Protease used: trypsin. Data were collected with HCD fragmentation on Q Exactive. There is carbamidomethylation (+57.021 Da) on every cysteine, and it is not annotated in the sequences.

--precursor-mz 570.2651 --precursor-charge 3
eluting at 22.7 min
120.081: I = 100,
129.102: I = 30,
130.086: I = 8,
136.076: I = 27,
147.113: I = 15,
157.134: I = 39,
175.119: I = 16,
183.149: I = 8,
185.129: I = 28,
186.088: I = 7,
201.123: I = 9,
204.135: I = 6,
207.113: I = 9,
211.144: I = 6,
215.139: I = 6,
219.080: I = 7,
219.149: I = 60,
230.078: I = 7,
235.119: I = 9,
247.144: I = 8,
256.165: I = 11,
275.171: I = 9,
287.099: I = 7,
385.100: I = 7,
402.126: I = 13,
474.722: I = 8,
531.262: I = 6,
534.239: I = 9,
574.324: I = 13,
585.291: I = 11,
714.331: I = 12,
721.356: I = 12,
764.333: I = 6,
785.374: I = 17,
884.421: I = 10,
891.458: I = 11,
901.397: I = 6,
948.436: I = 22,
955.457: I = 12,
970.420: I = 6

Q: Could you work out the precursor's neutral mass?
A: (m/z − 1.00728) × 3 = 1707.773 Da.

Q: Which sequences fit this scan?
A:
1) FVDNGDIYAEHCIR: very high, 99%

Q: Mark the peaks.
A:
mz,ion
120.081,imm. F
136.076,imm. Y
175.119,y1
219.149,a2
230.078,internal DN
247.144,b2
287.099,internal DNG
402.126,internal DNGD
474.722,y7++
531.262,y8++
585.291,y4
714.331,y5
785.374,y6
948.436,y7

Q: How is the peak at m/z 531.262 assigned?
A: Peak at m/z 531.262, assigned y8++: the last 8 residues (IYAEHCIR), charge 2+.